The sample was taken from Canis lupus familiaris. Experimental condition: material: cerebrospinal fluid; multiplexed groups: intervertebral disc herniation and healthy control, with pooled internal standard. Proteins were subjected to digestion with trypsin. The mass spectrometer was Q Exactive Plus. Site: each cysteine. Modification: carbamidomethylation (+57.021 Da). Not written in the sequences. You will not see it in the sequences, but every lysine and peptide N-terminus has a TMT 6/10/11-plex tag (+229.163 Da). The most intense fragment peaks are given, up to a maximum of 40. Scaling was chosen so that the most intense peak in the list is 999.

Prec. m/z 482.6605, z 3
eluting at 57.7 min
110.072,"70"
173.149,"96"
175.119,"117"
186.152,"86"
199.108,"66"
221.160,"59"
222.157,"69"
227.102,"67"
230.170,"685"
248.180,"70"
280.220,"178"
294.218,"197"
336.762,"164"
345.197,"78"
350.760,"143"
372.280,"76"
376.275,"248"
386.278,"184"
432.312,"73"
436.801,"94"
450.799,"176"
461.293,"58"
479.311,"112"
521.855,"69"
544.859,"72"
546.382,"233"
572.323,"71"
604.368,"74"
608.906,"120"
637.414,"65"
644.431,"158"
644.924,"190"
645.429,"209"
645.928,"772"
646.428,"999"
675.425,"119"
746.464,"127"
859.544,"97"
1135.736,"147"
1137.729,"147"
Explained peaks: 376.275: y1, 546.382: y3, 675.425: y4, 746.464: y5, 859.544: y6, 294.218: b1 2+, 350.760: b2 2+, 386.278: b3 2+, 450.799: b4 2+, 479.311: b5 2+, 230.170: intact tag
Suggested sequence: KLAEGLK
Probability correct: 99%
Other possibilities: none found
Chemical formula: C58[13C]12H123N12[15N]3O16; Precursor error: +0.7 ppm; Matched intensity: 34%; Cleavages seen: 6 of 6; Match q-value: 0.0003; Precursor neutral mass: 1444.960 Da